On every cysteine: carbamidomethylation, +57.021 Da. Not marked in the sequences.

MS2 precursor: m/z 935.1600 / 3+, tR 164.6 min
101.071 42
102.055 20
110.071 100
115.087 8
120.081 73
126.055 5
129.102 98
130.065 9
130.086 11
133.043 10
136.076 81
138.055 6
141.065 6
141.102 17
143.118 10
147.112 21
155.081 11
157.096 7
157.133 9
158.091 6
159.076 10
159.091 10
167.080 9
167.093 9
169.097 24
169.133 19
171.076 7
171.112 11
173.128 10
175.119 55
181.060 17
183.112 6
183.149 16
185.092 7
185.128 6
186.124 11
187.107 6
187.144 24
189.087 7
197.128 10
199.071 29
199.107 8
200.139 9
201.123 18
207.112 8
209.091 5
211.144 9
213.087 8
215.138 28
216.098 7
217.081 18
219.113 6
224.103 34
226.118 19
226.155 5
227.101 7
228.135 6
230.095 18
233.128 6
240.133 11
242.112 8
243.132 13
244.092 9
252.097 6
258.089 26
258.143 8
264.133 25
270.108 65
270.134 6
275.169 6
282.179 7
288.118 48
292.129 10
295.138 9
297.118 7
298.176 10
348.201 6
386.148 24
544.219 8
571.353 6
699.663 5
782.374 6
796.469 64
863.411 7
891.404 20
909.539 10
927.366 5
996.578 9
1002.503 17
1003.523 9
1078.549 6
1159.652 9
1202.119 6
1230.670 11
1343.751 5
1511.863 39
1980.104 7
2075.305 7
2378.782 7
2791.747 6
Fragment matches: 175.12 is y1+ +R | 571.35 is y5+ | 796.47 is y7+ +PQ | 909.54 is y8+ +L | 996.58 is y9+ +S | 1159.65 is y10+ +Y | 1230.67 is y11+ +A | 1343.75 is y12+ +L | 1511.86 is y14+ +PA | 217.08 is b2+ +ES | 288.12 is b3+ +A | 158.09 is y1-NH3+ | 199.07 is b2-H2O+ | 270.11 is b3-H2O+ | 102.06 is a1+ | 189.09 is a2+ | 282.18 is ALP internal | 298.18 is SPL internal | 348.20 is PLH internal | 386.15 is PCQ internal | 544.22 is PCQAS internal | 101.07 is Imm-Q | 110.07 is Imm-H | 133.04 is Imm-C(cam) | 136.08 is Imm-Y
Call: ESALPCQASPLHPALAYSLPQSPIVR via the M+1 peak (fairly high)
Modified residues: only the fixed ones
Theoretical neutral mass: 2801.4534 Da
Matched intensity: 42%
Bond coverage: 11 of 25
Protein's organism: Homo sapiens
Order not fixed by the main ion series: E1-S2, L4-H12, P13-A14, P20-Q21, S22-V25

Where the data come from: Sample from Homo sapiens. Experimental condition: strain: HUVEC (primary human umbilical vein endothelial cells); material: endothelial cells; extract: cytoplasmic protein fraction; treatment: untreated control; method: Q Exactive, data-dependent acquisition, label-free. Cleavage enzyme: trypsin. Fragmentation was done with HCD.